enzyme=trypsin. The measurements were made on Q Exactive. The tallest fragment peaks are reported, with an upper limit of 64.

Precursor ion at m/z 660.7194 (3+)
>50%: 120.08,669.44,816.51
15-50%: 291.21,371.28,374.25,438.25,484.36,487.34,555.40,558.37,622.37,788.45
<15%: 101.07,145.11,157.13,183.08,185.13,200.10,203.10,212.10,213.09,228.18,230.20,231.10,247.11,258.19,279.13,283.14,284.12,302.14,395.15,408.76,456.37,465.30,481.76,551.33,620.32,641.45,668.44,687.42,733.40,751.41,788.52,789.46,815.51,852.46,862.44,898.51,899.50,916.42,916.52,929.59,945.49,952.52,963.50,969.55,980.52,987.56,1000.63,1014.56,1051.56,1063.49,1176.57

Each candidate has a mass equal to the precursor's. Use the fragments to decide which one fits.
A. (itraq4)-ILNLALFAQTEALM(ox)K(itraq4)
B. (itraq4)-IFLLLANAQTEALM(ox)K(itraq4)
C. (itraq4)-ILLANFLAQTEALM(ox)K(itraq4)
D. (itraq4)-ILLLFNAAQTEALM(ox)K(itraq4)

C ((itraq4)-ILLANFLAQTEALM(ox)K(itraq4)).

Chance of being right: 99%
Peak annotations:
101.07: imm. Q
120.08: imm. F
145.11: intact tag
157.13: int. LA-CO
185.13: int. LA
200.10: int. AQ
203.10: int. TE-CO
213.09: int. TE-H2O
230.20: a1
231.10: int. TE
258.19: b1
284.12: int. TEA-H2O
291.21: y1
302.14: int. TEA
371.28: b2
374.25: y2-CH4SO
438.25: y2
456.37: a3
481.76: y7-H2O++
484.36: b3
487.34: y3-CH4SO
551.33: y3
555.40: b4
558.37: y4-CH4SO
622.37: y4
641.45: a5
669.44: b5
687.42: y5-CH4SO
733.40: y5-H2O
751.41: y5
816.51: b6
852.46: y6
916.52: y7-CH4SO
929.59: b7
963.50: y7-NH3
980.52: y7
987.56: y8-CH4SO
1000.63: b8
1051.56: y8